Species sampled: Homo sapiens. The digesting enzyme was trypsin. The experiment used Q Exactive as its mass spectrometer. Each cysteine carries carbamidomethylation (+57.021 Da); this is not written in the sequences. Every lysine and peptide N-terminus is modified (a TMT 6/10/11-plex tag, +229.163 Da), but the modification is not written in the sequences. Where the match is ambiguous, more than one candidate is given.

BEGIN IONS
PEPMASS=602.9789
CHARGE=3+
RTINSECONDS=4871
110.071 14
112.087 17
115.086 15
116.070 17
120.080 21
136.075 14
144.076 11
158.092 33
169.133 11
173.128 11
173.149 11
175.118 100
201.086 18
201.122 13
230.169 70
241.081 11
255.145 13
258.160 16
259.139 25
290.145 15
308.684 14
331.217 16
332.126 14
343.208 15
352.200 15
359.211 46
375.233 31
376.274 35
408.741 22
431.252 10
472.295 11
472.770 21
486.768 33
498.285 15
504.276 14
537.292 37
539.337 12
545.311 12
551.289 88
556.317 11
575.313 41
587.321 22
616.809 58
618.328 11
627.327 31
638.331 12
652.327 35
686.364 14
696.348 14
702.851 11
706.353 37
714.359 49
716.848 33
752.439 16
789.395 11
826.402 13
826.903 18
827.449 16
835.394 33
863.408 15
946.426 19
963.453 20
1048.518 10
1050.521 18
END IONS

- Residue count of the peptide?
  Residues: 13.

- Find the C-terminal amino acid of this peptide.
  R = arginine.

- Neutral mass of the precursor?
  That works out to 1805.915 Da: (m/z − 1.00728) × 3.

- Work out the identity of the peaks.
  y1+ (175.118); y3+ (375.233); y4+ (504.276); y5+ (575.313); y6+ (706.353); y7+ (835.394); y8+ (963.453); b1+ (359.211); b2++ (258.160); b6++ (486.768); b7++ (551.289); b8++ (616.809); b9++ (652.327); b10++ (716.848); y1-NH3+ (158.092); y2-NH3+ (259.139); y8-NH3+ (946.426); b2-NH3+ (498.285); b3-NH3+ (627.327); b4-NH3+ (714.359); b5-NH3+ (827.449); a1+ (331.217); SL-CO internal (173.128); AE internal (201.086); SL internal (201.122); Q[+0.9840]MA internal (332.126); R-NH3 immonium (112.087); whole tag (230.169)

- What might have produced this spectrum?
  ERESLQQ[+0.9840]MAEVTR [0.99]

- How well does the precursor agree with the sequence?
  Calculation gives m/z 602.9788, hence an error of +0.2 ppm.

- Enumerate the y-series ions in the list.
  y1, y3, y4, y5, y6, y7 and y8.